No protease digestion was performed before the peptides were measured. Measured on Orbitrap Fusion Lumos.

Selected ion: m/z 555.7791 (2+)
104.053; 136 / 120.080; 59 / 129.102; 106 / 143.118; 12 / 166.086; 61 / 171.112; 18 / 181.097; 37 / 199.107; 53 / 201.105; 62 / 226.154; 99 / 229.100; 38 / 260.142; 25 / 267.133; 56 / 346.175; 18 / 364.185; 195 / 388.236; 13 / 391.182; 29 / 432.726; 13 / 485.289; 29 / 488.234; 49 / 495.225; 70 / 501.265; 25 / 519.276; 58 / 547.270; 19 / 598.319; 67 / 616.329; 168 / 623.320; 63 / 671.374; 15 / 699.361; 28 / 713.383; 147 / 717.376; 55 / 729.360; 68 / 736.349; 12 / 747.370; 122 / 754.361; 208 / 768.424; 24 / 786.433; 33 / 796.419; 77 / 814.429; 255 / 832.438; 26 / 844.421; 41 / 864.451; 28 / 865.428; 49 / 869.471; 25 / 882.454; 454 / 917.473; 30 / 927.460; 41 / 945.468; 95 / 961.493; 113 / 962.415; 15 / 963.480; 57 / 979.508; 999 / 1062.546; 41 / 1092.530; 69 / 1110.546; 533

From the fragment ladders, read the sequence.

The neutral mass calculated from the precursor m/z 555.7791 and charge 2+ is 1109.544 Da.

Starting from water plus a proton (19.018), the y series reads from the C-terminus:
y1 166.086: +147.068 = F
y2 267.133: +101.047 = T
y3 364.185: +97.052 = P
y4 495.225: +131.040 = M
y5 623.320: +128.095 = K
y6 754.361: +131.041 = M
y7 882.454: +128.093 = K
y8 979.508: +97.054 = P
Spacing between the final y ion and MH+: 131.04 = M

The b ions, taken from the N-terminus, build up from a proton (1.007):
b2 229.100: +228.093 = a gap that fits D + L/I, or E + V, or M + P, or N + N (order open)
b4 488.234: +259.134 = a gap that fits K + M (order open)
b5 616.329: +128.095 = K
b6 747.370: +131.041 = M
b7 844.421: +97.051 = P
b8 945.468: +101.047 = T
Beyond the last b ion, up to the whole peptide (MH+, less water): 147.07 = F

Answer: the peptide is MPKMKMPTF, with calculated mass 1109.544 Da.

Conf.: high, 99%
What each peak is: 104.053 is imm. M; 120.080 is imm. F; 166.086 is y1; 171.112 is internal-PT-CO; 181.097 is internal-PT-H2O; 199.107 is internal-PT; 201.105 is a2; 226.154 is internal-PK; 229.100 is b2; 260.142 is internal-KM; 267.133 is y2; 346.175 is y3-H2O; 364.185 is y3; 388.236 is internal-KMK; 391.182 is internal-MKM; 432.726 is y7-H2O^2+; 485.289 is internal-PKMK; 488.234 is b4; 495.225 is y4; 519.276 is internal-KMKM; 598.319 is b5-H2O; 616.329 is b5; 623.320 is y5; 713.383 is internal-PKMKMP; 729.360 is b6-H2O; 736.349 is y6-H2O; 747.370 is b6; 754.361 is y6; 844.421 is b7; 864.451 is y7-H2O; 865.428 is y7-NH3; 882.454 is y7; 917.473 is a8; 927.460 is b8-H2O; 945.468 is b8; 961.493 is y8-H2O; 979.508 is y8; 1110.546 is prec